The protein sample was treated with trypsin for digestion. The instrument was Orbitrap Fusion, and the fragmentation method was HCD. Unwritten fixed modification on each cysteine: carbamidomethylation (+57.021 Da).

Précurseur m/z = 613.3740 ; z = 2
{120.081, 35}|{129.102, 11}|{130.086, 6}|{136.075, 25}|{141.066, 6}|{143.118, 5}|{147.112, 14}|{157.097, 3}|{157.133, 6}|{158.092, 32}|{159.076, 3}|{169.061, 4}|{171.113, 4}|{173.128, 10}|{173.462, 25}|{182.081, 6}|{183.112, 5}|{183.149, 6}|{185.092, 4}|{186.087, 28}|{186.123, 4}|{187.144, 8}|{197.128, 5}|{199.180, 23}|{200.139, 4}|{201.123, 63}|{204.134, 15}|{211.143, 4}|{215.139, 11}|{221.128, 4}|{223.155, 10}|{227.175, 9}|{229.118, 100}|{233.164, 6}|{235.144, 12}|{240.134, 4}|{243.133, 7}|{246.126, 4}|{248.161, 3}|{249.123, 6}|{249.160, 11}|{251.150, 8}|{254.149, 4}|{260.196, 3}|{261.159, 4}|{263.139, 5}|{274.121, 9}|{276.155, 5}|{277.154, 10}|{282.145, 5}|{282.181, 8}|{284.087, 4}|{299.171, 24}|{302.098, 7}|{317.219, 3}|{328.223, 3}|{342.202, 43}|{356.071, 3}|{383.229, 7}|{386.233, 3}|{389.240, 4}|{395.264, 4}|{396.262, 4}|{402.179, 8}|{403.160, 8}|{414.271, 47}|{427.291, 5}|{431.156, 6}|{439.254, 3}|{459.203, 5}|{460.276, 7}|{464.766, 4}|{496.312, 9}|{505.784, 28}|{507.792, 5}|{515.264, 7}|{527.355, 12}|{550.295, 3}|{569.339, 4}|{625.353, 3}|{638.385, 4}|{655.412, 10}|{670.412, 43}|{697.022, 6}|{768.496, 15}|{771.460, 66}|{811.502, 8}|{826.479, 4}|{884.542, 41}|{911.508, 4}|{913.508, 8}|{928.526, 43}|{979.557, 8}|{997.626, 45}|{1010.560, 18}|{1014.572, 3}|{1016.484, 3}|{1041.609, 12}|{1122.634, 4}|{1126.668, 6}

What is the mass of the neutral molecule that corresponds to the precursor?
1224.733 Da, from (m/z − 1.00728) × 2.

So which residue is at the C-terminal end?
K, that is, lysine.

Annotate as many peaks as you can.
y1-H2O (129.102), y1-NH3 (130.086), y1 (147.112), a2 (201.123), b2 (229.118), y2 (276.155), int PIA (282.181), int LIT (328.223), b3 (342.202), int TPIA (383.229), y7^2 (386.233), y3 (389.240), int PIAI (395.264), y4 (460.276), y6 (670.412), y7 (771.460), y8 (884.542), y9 (997.626), y10 (1126.668)

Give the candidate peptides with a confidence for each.
VELITPIAIEK
Confidence in the match: almost certain, 99%

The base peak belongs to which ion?
Ion: b2. m/z: 229.118. Corresponds to the first 2 residues (VE), charge 1+.

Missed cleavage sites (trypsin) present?
No missed cleavages.

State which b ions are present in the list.
b2 and b3.